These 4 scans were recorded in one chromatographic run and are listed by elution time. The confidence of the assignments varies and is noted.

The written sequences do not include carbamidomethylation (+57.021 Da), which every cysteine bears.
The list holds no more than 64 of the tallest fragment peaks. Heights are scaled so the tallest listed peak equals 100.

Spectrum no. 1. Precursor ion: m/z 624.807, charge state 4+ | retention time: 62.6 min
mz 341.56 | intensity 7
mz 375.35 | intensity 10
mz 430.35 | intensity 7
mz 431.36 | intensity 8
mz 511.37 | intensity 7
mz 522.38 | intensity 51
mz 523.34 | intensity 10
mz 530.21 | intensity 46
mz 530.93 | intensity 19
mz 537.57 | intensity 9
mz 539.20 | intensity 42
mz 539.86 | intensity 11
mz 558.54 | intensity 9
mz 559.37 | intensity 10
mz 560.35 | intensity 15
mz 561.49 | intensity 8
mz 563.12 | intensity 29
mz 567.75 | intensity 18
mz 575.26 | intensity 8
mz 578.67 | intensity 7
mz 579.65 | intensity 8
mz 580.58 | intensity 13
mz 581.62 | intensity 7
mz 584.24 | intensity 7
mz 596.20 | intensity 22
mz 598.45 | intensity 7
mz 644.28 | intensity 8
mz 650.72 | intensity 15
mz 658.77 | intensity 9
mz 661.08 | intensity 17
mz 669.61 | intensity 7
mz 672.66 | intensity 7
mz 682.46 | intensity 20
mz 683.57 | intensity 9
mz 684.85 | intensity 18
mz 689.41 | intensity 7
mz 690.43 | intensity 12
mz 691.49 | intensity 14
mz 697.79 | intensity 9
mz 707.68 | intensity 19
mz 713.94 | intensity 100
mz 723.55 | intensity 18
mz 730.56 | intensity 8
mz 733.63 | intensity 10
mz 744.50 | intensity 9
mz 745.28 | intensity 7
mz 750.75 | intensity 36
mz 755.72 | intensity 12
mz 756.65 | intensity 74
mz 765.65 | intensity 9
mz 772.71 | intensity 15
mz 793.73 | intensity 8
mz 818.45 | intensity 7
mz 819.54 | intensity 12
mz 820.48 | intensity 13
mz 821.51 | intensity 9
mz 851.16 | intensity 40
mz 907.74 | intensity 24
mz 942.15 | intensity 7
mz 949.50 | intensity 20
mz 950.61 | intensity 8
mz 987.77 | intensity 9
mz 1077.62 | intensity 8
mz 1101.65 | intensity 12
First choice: DLQSAEKEEQ[Deamidated]EKLGDICFSLR [tentative, 50%]; DLQSAEKEEQEKLGDICFSLR picked at isotope +1 [tentative, 40%]
Deamidation and a 13C precursor both add about 1 Da.
Peak identities (top candidate):
mz 341.56 | intensity 7 | ion none
mz 375.35 | intensity 10 | ion y3
mz 430.35 | intensity 7 | ion none
mz 431.36 | intensity 8 | ion none
mz 511.37 | intensity 7 | ion none
mz 522.38 | intensity 51 | ion y4
mz 523.34 | intensity 10 | ion y4 13C
mz 530.21 | intensity 46 | ion none
mz 530.93 | intensity 19 | ion none
mz 537.57 | intensity 9 | ion none
mz 539.20 | intensity 42 | ion none
mz 539.86 | intensity 11 | ion none
mz 558.54 | intensity 9 | ion none
mz 559.37 | intensity 10 | ion none
mz 560.35 | intensity 15 | ion none
mz 561.49 | intensity 8 | ion none
mz 563.12 | intensity 29 | ion none
mz 567.75 | intensity 18 | ion none
mz 575.26 | intensity 8 | ion none
mz 578.67 | intensity 7 | ion none
mz 579.65 | intensity 8 | ion none
mz 580.58 | intensity 13 | ion b10++
mz 581.62 | intensity 7 | ion none
mz 584.24 | intensity 7 | ion none
mz 596.20 | intensity 22 | ion none
mz 598.45 | intensity 7 | ion none
mz 644.28 | intensity 8 | ion b6
mz 650.72 | intensity 15 | ion none
mz 658.77 | intensity 9 | ion none
mz 661.08 | intensity 17 | ion none
mz 669.61 | intensity 7 | ion y11++
mz 672.66 | intensity 7 | ion none
mz 682.46 | intensity 20 | ion y5
mz 683.57 | intensity 9 | ion y5 13C
mz 684.85 | intensity 18 | ion none
mz 689.41 | intensity 7 | ion none
mz 690.43 | intensity 12 | ion none
mz 691.49 | intensity 14 | ion none
mz 697.79 | intensity 9 | ion none
mz 707.68 | intensity 19 | ion none
mz 713.94 | intensity 100 | ion none
mz 723.55 | intensity 18 | ion none
mz 730.56 | intensity 8 | ion none
mz 733.63 | intensity 10 | ion none
mz 744.50 | intensity 9 | ion a7
mz 745.28 | intensity 7 | ion none
mz 750.75 | intensity 36 | ion none
mz 755.72 | intensity 12 | ion none
mz 756.65 | intensity 74 | ion none
mz 765.65 | intensity 9 | ion b13++
mz 772.71 | intensity 15 | ion none
mz 793.73 | intensity 8 | ion none
mz 818.45 | intensity 7 | ion none
mz 819.54 | intensity 12 | ion none
mz 820.48 | intensity 13 | ion none
mz 821.51 | intensity 9 | ion none
mz 851.16 | intensity 40 | ion b15++
mz 907.74 | intensity 24 | ion none
mz 942.15 | intensity 7 | ion none
mz 949.50 | intensity 20 | ion y8-H2O
mz 950.61 | intensity 8 | ion y8-H2O 13C
mz 987.77 | intensity 9 | ion none
mz 1077.62 | intensity 8 | ion none
mz 1101.65 | intensity 12 | ion none

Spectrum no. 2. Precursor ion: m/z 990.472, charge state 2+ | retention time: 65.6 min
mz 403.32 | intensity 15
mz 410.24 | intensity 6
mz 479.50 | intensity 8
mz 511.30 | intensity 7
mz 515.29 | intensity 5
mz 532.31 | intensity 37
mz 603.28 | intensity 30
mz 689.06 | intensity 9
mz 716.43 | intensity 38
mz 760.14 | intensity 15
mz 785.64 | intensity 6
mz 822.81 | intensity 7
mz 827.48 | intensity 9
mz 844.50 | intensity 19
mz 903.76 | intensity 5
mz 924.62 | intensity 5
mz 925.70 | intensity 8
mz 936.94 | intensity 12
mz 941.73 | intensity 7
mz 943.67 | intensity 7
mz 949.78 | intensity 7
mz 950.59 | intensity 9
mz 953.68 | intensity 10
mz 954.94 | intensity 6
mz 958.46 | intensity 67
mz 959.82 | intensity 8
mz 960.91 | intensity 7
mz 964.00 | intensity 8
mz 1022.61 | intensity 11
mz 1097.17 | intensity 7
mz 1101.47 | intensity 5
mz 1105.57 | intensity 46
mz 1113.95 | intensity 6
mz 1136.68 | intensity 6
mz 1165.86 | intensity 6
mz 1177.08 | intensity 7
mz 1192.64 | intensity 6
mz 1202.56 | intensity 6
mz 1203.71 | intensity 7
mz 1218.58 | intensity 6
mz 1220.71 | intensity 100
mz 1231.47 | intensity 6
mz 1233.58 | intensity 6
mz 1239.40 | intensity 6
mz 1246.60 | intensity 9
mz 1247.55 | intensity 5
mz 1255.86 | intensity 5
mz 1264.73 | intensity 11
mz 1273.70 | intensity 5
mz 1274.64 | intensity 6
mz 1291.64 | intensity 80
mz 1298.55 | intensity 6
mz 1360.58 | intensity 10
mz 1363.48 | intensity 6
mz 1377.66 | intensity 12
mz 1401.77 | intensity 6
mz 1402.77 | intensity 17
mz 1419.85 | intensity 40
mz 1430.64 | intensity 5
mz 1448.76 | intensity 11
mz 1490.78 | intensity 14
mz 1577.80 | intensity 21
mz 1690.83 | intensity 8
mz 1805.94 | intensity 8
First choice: SSLS[Formyl]SAQADFNQLAELDR [speculative, 20%]; SSLSS[Formyl]AQADFNQLAELDR [speculative, 20%]; S[Formyl]SLSSAQADFNQLAELDR [speculative, 20%]; SS[Formyl]LSSAQADFNQLAELDR [speculative, 20%]
These differ only in where the modification sits.
Peak identities (top candidate):
mz 403.32 | intensity 15 | ion y3 or b4
mz 410.24 | intensity 6 | ion none
mz 479.50 | intensity 8 | ion none
mz 511.30 | intensity 7 | ion none
mz 515.29 | intensity 5 | ion y4-NH3
mz 532.31 | intensity 37 | ion y4
mz 603.28 | intensity 30 | ion y5
mz 689.06 | intensity 9 | ion none
mz 716.43 | intensity 38 | ion y6
mz 760.14 | intensity 15 | ion none
mz 785.64 | intensity 6 | ion none
mz 822.81 | intensity 7 | ion none
mz 827.48 | intensity 9 | ion y7-NH3
mz 844.50 | intensity 19 | ion y7
mz 903.76 | intensity 5 | ion none
mz 924.62 | intensity 5 | ion none
mz 925.70 | intensity 8 | ion none
mz 936.94 | intensity 12 | ion none
mz 941.73 | intensity 7 | ion none
mz 943.67 | intensity 7 | ion none
mz 949.78 | intensity 7 | ion none
mz 950.59 | intensity 9 | ion none
mz 953.68 | intensity 10 | ion none
mz 954.94 | intensity 6 | ion none
mz 958.46 | intensity 67 | ion y8
mz 959.82 | intensity 8 | ion none
mz 960.91 | intensity 7 | ion none
mz 964.00 | intensity 8 | ion none
mz 1022.61 | intensity 11 | ion b10
mz 1097.17 | intensity 7 | ion none
mz 1101.47 | intensity 5 | ion none
mz 1105.57 | intensity 46 | ion y9
mz 1113.95 | intensity 6 | ion none
mz 1136.68 | intensity 6 | ion b11
mz 1165.86 | intensity 6 | ion none
mz 1177.08 | intensity 7 | ion none
mz 1192.64 | intensity 6 | ion none
mz 1202.56 | intensity 6 | ion y10-H2O
mz 1203.71 | intensity 7 | ion y10-NH3
mz 1218.58 | intensity 6 | ion none
mz 1220.71 | intensity 100 | ion y10
mz 1231.47 | intensity 6 | ion none
mz 1233.58 | intensity 6 | ion none
mz 1239.40 | intensity 6 | ion none
mz 1246.60 | intensity 9 | ion b12-H2O
mz 1247.55 | intensity 5 | ion none
mz 1255.86 | intensity 5 | ion none
mz 1264.73 | intensity 11 | ion b12
mz 1273.70 | intensity 5 | ion y11-H2O
mz 1274.64 | intensity 6 | ion y11-NH3
mz 1291.64 | intensity 80 | ion y11
mz 1298.55 | intensity 6 | ion none
mz 1360.58 | intensity 10 | ion b13-NH3
mz 1363.48 | intensity 6 | ion none
mz 1377.66 | intensity 12 | ion b13
mz 1401.77 | intensity 6 | ion y12-H2O
mz 1402.77 | intensity 17 | ion y12-NH3
mz 1419.85 | intensity 40 | ion y12
mz 1430.64 | intensity 5 | ion b14-H2O
mz 1448.76 | intensity 11 | ion b14
mz 1490.78 | intensity 14 | ion y13
mz 1577.80 | intensity 21 | ion y14 or b15
mz 1690.83 | intensity 8 | ion b16
mz 1805.94 | intensity 8 | ion y16

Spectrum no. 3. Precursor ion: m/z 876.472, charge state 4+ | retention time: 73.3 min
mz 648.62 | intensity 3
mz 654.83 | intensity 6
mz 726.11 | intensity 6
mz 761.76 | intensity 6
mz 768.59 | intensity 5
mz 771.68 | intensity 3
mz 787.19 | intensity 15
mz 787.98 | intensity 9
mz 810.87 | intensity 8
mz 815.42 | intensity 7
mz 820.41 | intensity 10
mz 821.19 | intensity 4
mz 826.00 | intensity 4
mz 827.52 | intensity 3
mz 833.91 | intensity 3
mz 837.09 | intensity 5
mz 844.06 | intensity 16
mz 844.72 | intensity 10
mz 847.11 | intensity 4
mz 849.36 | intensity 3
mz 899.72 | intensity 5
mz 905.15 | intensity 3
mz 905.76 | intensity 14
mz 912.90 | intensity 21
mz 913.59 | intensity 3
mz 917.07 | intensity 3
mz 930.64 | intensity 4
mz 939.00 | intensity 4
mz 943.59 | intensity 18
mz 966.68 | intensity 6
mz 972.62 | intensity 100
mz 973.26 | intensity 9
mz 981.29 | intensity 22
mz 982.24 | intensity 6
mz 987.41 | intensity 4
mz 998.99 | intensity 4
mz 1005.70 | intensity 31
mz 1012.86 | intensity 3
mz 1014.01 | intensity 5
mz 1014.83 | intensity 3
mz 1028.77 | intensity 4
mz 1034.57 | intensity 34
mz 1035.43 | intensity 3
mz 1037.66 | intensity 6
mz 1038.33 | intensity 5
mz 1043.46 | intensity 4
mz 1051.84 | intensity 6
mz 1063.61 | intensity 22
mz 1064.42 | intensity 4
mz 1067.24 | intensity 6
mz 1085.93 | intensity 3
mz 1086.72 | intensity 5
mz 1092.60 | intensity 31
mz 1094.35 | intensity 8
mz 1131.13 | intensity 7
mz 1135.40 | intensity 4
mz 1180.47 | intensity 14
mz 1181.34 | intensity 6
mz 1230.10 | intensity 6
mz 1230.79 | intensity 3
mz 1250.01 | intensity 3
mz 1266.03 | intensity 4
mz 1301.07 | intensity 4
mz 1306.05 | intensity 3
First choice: LNSSSVSNLAAVGDLLHSSQ[Deamidated]ASLTAALGLRPAPAGR [fair, 70%]
Peak identities:
mz 648.62 | intensity 3 | ion none
mz 654.83 | intensity 6 | ion none
mz 726.11 | intensity 6 | ion none
mz 761.76 | intensity 6 | ion none
mz 768.59 | intensity 5 | ion none
mz 771.68 | intensity 3 | ion none
mz 787.19 | intensity 15 | ion none
mz 787.98 | intensity 9 | ion none
mz 810.87 | intensity 8 | ion none
mz 815.42 | intensity 7 | ion none
mz 820.41 | intensity 10 | ion y8-NH3 or y25+++
mz 821.19 | intensity 4 | ion none
mz 826.00 | intensity 4 | ion none
mz 827.52 | intensity 3 | ion none
mz 833.91 | intensity 3 | ion none
mz 837.09 | intensity 5 | ion none
mz 844.06 | intensity 16 | ion none
mz 844.72 | intensity 10 | ion none
mz 847.11 | intensity 4 | ion none
mz 849.36 | intensity 3 | ion none
mz 899.72 | intensity 5 | ion none
mz 905.15 | intensity 3 | ion none
mz 905.76 | intensity 14 | ion y28+++
mz 912.90 | intensity 21 | ion y19++
mz 913.59 | intensity 3 | ion none
mz 917.07 | intensity 3 | ion none
mz 930.64 | intensity 4 | ion none
mz 939.00 | intensity 4 | ion none
mz 943.59 | intensity 18 | ion y29+++
mz 966.68 | intensity 6 | ion none
mz 972.62 | intensity 100 | ion y30+++ or y20-H2O++
mz 973.26 | intensity 9 | ion none
mz 981.29 | intensity 22 | ion y20++
mz 982.24 | intensity 6 | ion none
mz 987.41 | intensity 4 | ion none
mz 998.99 | intensity 4 | ion none
mz 1005.70 | intensity 31 | ion y31+++
mz 1012.86 | intensity 3 | ion none
mz 1014.01 | intensity 5 | ion none
mz 1014.83 | intensity 3 | ion none
mz 1028.77 | intensity 4 | ion none
mz 1034.57 | intensity 34 | ion y32+++
mz 1035.43 | intensity 3 | ion none
mz 1037.66 | intensity 6 | ion none
mz 1038.33 | intensity 5 | ion none
mz 1043.46 | intensity 4 | ion none
mz 1051.84 | intensity 6 | ion none
mz 1063.61 | intensity 22 | ion y33+++
mz 1064.42 | intensity 4 | ion none
mz 1067.24 | intensity 6 | ion none
mz 1085.93 | intensity 3 | ion none
mz 1086.72 | intensity 5 | ion none
mz 1092.60 | intensity 31 | ion y34+++
mz 1094.35 | intensity 8 | ion none
mz 1131.13 | intensity 7 | ion none
mz 1135.40 | intensity 4 | ion none
mz 1180.47 | intensity 14 | ion y24++
mz 1181.34 | intensity 6 | ion none
mz 1230.10 | intensity 6 | ion none
mz 1230.79 | intensity 3 | ion none
mz 1250.01 | intensity 3 | ion none
mz 1266.03 | intensity 4 | ion none
mz 1301.07 | intensity 4 | ion none
mz 1306.05 | intensity 3 | ion none

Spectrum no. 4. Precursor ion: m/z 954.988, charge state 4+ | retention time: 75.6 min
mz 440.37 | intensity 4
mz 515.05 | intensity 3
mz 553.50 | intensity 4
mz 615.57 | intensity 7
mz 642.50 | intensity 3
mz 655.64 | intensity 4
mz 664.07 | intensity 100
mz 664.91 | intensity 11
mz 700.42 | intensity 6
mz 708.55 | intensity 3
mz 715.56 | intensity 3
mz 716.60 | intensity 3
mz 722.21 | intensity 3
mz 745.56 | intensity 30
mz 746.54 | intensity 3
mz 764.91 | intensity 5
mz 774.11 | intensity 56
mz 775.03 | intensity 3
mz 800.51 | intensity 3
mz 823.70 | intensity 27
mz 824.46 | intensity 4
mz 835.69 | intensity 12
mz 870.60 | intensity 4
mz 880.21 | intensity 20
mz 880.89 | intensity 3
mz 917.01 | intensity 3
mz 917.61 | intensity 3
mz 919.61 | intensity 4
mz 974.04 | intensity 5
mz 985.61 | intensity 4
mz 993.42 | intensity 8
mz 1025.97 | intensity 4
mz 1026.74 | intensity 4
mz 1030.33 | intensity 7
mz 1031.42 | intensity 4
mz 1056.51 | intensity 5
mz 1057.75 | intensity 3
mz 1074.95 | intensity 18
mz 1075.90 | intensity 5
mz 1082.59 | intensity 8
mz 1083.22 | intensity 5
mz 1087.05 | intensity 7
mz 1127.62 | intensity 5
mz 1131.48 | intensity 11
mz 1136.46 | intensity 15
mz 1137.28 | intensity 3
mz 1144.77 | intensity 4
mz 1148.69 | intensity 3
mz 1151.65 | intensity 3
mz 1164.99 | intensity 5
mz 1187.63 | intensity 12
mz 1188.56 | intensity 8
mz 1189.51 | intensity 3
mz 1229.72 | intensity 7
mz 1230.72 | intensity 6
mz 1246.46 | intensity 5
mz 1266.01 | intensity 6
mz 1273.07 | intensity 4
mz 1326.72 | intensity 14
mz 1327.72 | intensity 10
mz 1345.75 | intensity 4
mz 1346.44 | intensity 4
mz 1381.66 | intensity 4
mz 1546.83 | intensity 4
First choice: PYGKPVDLWACGVILYILLVGYPPFWDEDQHR [firm, 99%]
Peak identities:
mz 440.37 | intensity 4 | ion y3
mz 515.05 | intensity 3 | ion none
mz 553.50 | intensity 4 | ion none
mz 615.57 | intensity 7 | ion none
mz 642.50 | intensity 3 | ion b6
mz 655.64 | intensity 4 | ion none
mz 664.07 | intensity 100 | ion y10++
mz 664.91 | intensity 11 | ion none
mz 700.42 | intensity 6 | ion none
mz 708.55 | intensity 3 | ion none
mz 715.56 | intensity 3 | ion none
mz 716.60 | intensity 3 | ion none
mz 722.21 | intensity 3 | ion none
mz 745.56 | intensity 30 | ion y11++
mz 746.54 | intensity 3 | ion none
mz 764.91 | intensity 5 | ion none
mz 774.11 | intensity 56 | ion y12++
mz 775.03 | intensity 3 | ion none
mz 800.51 | intensity 3 | ion none
mz 823.70 | intensity 27 | ion y13++
mz 824.46 | intensity 4 | ion none
mz 835.69 | intensity 12 | ion b15++
mz 870.60 | intensity 4 | ion b8
mz 880.21 | intensity 20 | ion y14++
mz 880.89 | intensity 3 | ion none
mz 917.01 | intensity 3 | ion b16++
mz 917.61 | intensity 3 | ion none
mz 919.61 | intensity 4 | ion none
mz 974.04 | intensity 5 | ion none
mz 985.61 | intensity 4 | ion y7
mz 993.42 | intensity 8 | ion y16++
mz 1025.97 | intensity 4 | ion none
mz 1026.74 | intensity 4 | ion none
mz 1030.33 | intensity 7 | ion b18++
mz 1031.42 | intensity 4 | ion none
mz 1056.51 | intensity 5 | ion b9
mz 1057.75 | intensity 3 | ion none
mz 1074.95 | intensity 18 | ion y17++
mz 1075.90 | intensity 5 | ion none
mz 1082.59 | intensity 8 | ion none
mz 1083.22 | intensity 5 | ion none
mz 1087.05 | intensity 7 | ion none
mz 1127.62 | intensity 5 | ion b10
mz 1131.48 | intensity 11 | ion y18++
mz 1136.46 | intensity 15 | ion b20++
mz 1137.28 | intensity 3 | ion none
mz 1144.77 | intensity 4 | ion none
mz 1148.69 | intensity 3 | ion none
mz 1151.65 | intensity 3 | ion none
mz 1164.99 | intensity 5 | ion none
mz 1187.63 | intensity 12 | ion y19++
mz 1188.56 | intensity 8 | ion none
mz 1189.51 | intensity 3 | ion none
mz 1229.72 | intensity 7 | ion y9
mz 1230.72 | intensity 6 | ion y9 13C
mz 1246.46 | intensity 5 | ion b22++
mz 1266.01 | intensity 6 | ion none
mz 1273.07 | intensity 4 | ion none
mz 1326.72 | intensity 14 | ion y10 or b12-H2O
mz 1327.72 | intensity 10 | ion none
mz 1345.75 | intensity 4 | ion y22++
mz 1346.44 | intensity 4 | ion none
mz 1381.66 | intensity 4 | ion none
mz 1546.83 | intensity 4 | ion y12

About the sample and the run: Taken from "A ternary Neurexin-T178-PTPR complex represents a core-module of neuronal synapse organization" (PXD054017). The study's record names Mus musculus and Rattus norvegicus. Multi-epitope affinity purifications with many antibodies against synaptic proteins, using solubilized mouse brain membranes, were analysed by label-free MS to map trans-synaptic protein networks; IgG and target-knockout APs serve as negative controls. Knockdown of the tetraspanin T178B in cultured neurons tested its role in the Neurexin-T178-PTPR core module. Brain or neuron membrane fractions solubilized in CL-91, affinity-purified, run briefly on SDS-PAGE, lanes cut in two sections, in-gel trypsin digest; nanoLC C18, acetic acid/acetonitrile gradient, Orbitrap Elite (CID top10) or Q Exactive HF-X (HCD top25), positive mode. Conditions of this sample: material: brain membrane fraction; treatment: control IgG affinity purification; method: Orbitrap Elite, CID top10. The proteins were cleaved with trypsin. How were the ions fragmented? By CID. Fragments were measured at unit resolution, so match them within 0.5 m/z.